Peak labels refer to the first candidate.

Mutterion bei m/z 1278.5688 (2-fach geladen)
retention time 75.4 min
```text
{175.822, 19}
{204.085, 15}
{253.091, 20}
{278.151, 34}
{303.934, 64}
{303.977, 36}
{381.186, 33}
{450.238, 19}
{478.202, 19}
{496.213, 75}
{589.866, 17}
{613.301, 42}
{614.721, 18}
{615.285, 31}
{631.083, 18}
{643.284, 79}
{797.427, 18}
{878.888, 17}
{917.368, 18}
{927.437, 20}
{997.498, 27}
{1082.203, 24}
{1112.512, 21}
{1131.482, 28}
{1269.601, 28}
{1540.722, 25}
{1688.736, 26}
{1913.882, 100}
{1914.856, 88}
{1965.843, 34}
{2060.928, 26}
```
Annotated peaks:
278.151 → y_2
450.238 → y_4
613.301 → y_5
797.427 → y_7
997.498 → y_9
1112.512 → y_10
1540.722 → y_14
1913.882 → y_17
2060.928 → y_18
381.186 → b_4
496.213 → b_5
643.284 → b_6
1131.482 → b_10
478.202 → b_5-H2O
615.285 → a_6
253.091 → internal HD
Top hit: GSVHDFPEFDANQDAEALYTAMK, confident, 99%
Mods: none
Monoisotopic mass: 2555.1275 Da
Cleavages seen: 11 of 22
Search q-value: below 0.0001
Order not shown by the fragments: G1-H4, P7-F9, A11-Q13, A15-E16, A17-L18, T20-A21, M22-K23

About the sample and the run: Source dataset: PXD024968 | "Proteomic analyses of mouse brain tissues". The sample originates from Mus musculus. Proteolysis was carried out with trypsin. Fragment spectra were generated by HCD and measured on Q Exactive HF.